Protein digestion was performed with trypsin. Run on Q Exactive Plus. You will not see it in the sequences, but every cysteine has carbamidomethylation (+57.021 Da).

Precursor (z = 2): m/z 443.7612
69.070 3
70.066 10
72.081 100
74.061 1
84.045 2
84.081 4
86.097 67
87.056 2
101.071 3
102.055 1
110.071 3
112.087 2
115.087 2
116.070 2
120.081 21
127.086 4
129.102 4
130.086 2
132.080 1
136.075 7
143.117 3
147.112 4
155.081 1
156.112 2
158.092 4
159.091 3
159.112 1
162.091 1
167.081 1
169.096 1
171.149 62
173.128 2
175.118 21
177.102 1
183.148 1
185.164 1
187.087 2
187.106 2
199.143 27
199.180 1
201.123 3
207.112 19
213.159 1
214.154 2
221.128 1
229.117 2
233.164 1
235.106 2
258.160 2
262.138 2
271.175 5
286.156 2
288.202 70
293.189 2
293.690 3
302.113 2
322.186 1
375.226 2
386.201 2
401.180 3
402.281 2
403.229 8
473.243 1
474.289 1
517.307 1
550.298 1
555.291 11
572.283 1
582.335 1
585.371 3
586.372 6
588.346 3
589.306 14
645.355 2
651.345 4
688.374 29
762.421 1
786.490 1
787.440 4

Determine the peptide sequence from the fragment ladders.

From precursor m/z 443.7612 and charge 2+, the neutral mass comes to 885.508 Da.

y ladder from the C-terminus, baseline water + proton = 19.018:
y1 175.118: +156.100 = R
y2 288.202: +113.084 = L/I
y3 403.229: +115.027 = D
y4 589.306: +186.077 = W
y5 688.374: +99.068 = V
y6 787.440: +99.066 = V
What remains between the final y ion and the whole peptide (MH+)? 99.08 = V

This spectrum was matched to VVVWDLR, which has a computed mass of 885.507 Da. The mass differences alone cannot distinguish L from I.

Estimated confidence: 99%
Matched peaks: immonium V at 72.081, immonium L/I at 86.097, immonium R-NH3 at 112.087, y1-NH3 at 158.092, immonium W at 159.091, a2 at 171.149, y1 at 175.118, b2 at 199.143, internal-DL-CO at 201.123, internal-DL at 229.117, internal-VW-CO at 258.160, y2-NH3 at 271.175, internal-VW at 286.156, y2 at 288.202, internal-WD at 302.113, y3-NH3 at 386.201, internal-VWD at 401.180, y3 at 403.229, y4-NH3 at 572.283, y4 at 589.306, y5 at 688.374, y6 at 787.440